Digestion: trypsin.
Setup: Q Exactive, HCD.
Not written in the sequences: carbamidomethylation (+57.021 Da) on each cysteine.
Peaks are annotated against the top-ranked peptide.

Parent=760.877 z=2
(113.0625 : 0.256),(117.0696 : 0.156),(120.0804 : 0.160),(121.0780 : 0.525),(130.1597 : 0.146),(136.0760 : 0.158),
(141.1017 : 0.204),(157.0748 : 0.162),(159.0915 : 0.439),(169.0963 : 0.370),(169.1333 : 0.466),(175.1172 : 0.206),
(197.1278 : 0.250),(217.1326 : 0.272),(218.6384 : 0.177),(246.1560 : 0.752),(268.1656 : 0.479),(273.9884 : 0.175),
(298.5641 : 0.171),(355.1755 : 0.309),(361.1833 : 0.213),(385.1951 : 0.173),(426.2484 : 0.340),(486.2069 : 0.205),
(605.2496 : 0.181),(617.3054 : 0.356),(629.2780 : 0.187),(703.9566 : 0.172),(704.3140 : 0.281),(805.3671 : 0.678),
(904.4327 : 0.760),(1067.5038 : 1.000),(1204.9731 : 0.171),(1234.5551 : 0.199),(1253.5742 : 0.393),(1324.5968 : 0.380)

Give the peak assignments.
175.1172 y1, 246.1560 y2, 361.1833 y3, 605.2496 y5, 704.3140 y6, 805.3671 y7, 904.4327 y8, 1067.5038 y9, 1253.5742 y10, 1324.5968 y11, 197.1278 b2, 268.1656 b3, 617.3054 b5, 169.1333 a2, 141.1017 internal-PA-CO, 169.0963 internal-PA, 355.1755 internal-PAW, 136.0760 immonium Y, 159.0915 immonium W

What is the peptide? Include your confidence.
{"VPAWYVTVEDDAR": "firm, 99%"}

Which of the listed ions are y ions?
y1, y2, y3, y5, y6, y7, y8, y9, y10 and y11.

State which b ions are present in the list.
b2, b3 and b5.

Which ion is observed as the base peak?
m/z: 1067.5038 | Ion: y9 | Description: the last 9 residues (YVTVEDDAR), charge 1+